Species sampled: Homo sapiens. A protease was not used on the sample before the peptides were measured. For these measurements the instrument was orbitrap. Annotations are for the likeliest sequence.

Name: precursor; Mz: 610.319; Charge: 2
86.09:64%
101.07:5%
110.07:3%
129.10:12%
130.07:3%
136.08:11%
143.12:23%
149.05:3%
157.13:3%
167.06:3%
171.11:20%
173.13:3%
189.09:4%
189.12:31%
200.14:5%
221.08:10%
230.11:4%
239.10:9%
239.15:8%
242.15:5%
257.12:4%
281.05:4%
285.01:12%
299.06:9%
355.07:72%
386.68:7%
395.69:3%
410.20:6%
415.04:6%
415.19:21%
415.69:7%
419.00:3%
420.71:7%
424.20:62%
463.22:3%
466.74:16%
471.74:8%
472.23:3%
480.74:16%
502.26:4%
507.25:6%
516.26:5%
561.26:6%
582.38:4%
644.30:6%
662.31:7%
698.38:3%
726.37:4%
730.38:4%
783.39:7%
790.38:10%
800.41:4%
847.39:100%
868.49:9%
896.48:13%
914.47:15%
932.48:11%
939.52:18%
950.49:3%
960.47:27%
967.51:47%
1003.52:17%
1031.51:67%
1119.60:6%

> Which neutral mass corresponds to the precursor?
The expression (m/z − 1.00728) × 2 evaluates to 1218.623 Da.

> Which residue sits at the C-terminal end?
Alanine (A)

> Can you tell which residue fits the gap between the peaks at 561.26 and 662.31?
The gap equals 101.05 and corresponds to threonine (T), which has a residue mass of 101.05.

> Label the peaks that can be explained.
y2 at 189.12 | b4 at 561.26 | b5 at 662.31 | b6 at 790.38 | b6++ at 395.69 | b7 at 847.39 | b7++ at 424.20 | b8 at 960.47 | b8++ at 480.74 | b9 at 1031.51 | b9++ at 516.26 | y2-H2O at 171.11 | y3-H2O at 242.15 | b5-H2O at 644.30 | b6-CH4SO at 726.37 | b6-H2O++ at 386.68 | b7-CH4SO at 783.39 | b7-H2O++ at 415.19 | b7-NH3++ at 415.69 | b8-CH4SO at 896.48 | b8-H2O++ at 471.74 | b8-NH3++ at 472.23 | b9-CH4SO at 967.51 | b9-H2O++ at 507.25 | a8 at 932.48 | a9 at 1003.52 | internal-TQ at 230.11 | L/I immonium at 86.09 | Q immonium at 101.07

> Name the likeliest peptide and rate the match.
#1 RM[Oxidation]WATQGLAVA (98%)

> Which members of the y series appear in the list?
y2.

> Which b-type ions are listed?
b4, b5, b6, b7, b8 and b9.

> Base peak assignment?
m/z 847.39: b7, the first 7 residues (RMWATQG), charge 1+.

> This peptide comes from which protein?
Mesencephalic astrocyte-derived neurotrophic factor (MANF, P55145), residues 3 to 13.